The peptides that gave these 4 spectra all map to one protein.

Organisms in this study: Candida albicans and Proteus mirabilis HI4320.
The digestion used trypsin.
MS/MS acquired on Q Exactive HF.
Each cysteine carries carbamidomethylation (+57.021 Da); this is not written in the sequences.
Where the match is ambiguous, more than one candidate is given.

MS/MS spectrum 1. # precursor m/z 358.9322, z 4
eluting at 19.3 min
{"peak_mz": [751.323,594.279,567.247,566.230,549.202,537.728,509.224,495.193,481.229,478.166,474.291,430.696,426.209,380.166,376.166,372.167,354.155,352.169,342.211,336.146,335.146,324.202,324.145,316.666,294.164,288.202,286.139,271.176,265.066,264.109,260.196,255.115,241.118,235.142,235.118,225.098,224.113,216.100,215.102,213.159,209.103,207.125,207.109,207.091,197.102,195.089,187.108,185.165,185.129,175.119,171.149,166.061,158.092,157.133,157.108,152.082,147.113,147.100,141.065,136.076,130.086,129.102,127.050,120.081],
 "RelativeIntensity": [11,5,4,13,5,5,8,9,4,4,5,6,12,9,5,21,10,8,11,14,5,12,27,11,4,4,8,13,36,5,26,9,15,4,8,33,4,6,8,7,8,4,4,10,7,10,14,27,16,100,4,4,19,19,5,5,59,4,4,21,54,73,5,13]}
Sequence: HSFHAGNHADVLK
Probability correct: 99%
Next best: n/a
Peaks accounted for: 120.081 = F immonium, 129.102 = y1-18, 130.086 = y1-17, 147.113 = y1, 197.102 = a2, 225.098 = b2, 255.115 = b4^2+, 260.196 = y2, 286.139 = int(ADV), 354.155 = b3-18, 372.167 = b3, 376.166 = b7^2+, 380.166 = int(HAGN), 474.291 = y4, 481.229 = a4, 509.224 = b4, 537.728 = b10^2+, 751.323 = b7

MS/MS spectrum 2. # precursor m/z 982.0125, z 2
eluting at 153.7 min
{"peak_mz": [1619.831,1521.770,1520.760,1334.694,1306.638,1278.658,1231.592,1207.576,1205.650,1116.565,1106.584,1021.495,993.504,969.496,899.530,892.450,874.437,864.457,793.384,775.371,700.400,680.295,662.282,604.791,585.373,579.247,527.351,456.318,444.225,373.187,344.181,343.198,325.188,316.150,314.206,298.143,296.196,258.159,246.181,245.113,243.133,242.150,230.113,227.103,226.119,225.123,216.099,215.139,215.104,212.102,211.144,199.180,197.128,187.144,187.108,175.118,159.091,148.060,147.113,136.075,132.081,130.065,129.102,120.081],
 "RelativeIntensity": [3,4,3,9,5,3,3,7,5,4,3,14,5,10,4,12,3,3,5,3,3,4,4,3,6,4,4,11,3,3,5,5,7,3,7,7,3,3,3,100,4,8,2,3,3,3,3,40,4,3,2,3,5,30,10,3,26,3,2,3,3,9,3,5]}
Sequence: TLVPEGTGHTLVEWVVPE
Probability correct: 99%
Next best: n/a
Peaks accounted for: 148.060 = y1, 159.091 = W immonium, 187.144 = a2, 197.128 = b2-18, 215.139 = b2, 216.099 = int(GTG), 227.103 = y2-18, 245.113 = y2, 296.196 = b3-18, 314.206 = b3, 344.181 = y3, 579.247 = int(PEGTGH), 864.457 = a9, 874.437 = b9-18, 892.450 = b9, 993.504 = b10, 1106.584 = b11, 1205.650 = b12, 1334.694 = b13, 1520.760 = b14, 1521.770 = b14 isotope, 1619.831 = b15
Another precursor seems to contribute: ELLSQYDFPGDDTPVIR, 2+, precursor 982.98. Ions: 175.118 = y1, 243.133 = b2, 585.373 = y5, 700.400 = y6, 969.496 = y9, 1116.565 = y10, 1231.592 = y11

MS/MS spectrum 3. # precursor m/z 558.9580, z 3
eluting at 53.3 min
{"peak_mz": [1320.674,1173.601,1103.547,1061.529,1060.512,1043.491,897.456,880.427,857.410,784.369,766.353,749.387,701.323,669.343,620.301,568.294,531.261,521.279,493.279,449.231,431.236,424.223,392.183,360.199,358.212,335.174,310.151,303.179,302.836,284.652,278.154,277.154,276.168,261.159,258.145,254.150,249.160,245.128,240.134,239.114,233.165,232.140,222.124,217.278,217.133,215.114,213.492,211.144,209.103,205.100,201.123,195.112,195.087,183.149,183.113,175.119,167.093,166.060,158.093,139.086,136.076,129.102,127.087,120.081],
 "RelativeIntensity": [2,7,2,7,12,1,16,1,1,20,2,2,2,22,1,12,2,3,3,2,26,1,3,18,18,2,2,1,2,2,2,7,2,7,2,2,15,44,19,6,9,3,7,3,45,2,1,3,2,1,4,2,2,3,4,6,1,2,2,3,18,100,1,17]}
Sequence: EKPFLYLDTHAGAGR
Probability correct: 98%
Next best: n/a
Peaks accounted for: 120.081 = F immonium, 136.076 = Y immonium, 158.093 = y1-17, 175.119 = y1, 215.114 = y2-17, 232.140 = y2, 240.134 = b2-18, 258.145 = b2, 284.652 = y6^2+, 303.179 = y3, 310.151 = int(THA), 335.174 = y7^2+, 358.212 = int(PFL), 360.199 = y4, 392.183 = int(YLD), 424.223 = int(FLY), 431.236 = y5, 449.231 = y9^2+, 521.279 = int(PFLY), 568.294 = y6, 669.343 = y7, 749.387 = int(PFLYLD), 766.353 = y8-18, 784.369 = y8, 880.427 = y9-17, 897.456 = y9, 1043.491 = y10-17, 1060.512 = y10, 1173.601 = y11, 1320.674 = y12

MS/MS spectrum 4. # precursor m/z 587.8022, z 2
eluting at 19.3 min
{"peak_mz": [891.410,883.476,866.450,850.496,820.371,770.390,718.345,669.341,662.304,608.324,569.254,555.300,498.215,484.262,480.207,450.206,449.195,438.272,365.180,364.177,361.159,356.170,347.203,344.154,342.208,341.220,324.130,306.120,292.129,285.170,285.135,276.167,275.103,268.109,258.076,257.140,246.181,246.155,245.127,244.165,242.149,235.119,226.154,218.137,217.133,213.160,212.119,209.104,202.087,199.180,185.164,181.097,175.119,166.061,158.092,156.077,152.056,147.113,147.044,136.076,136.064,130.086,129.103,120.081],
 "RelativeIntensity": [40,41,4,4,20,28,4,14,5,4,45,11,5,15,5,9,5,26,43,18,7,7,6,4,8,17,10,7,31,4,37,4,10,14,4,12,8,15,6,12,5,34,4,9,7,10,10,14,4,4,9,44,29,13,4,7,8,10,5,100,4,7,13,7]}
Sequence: YQLTNAHATR
Probability correct: 99%
Next best: n/a
Peaks accounted for: 136.076 = Y immonium, 158.092 = y1-17, 175.119 = y1, 275.103 = b2-17, 276.167 = y2, 292.129 = b2, 347.203 = y3, 484.262 = y4, 555.300 = y5, 669.341 = y6, 770.390 = y7, 866.450 = y8-17, 883.476 = y8
Another precursor seems to contribute: FHAGTNVGCGR, 2+, precursor 588.27. Ions: 285.135 = b2, 356.170 = b3, 449.195 = y4, 662.304 = y6, 820.371 = y8, 891.410 = y9

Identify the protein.
Ribosomal RNA large subunit methyltransferase J (rlmJ, B4EZ76, Proteus mirabilis).

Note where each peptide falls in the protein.
HSFHAGNHADVLK (6-18), EKPFLYLDTHAGAGR (33-47), YQLTNAHATR (48-57), TLVPEGTGHTLVEWVVPE (263-280).

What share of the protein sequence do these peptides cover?
Together they cover 56 out of 280 residues (20%).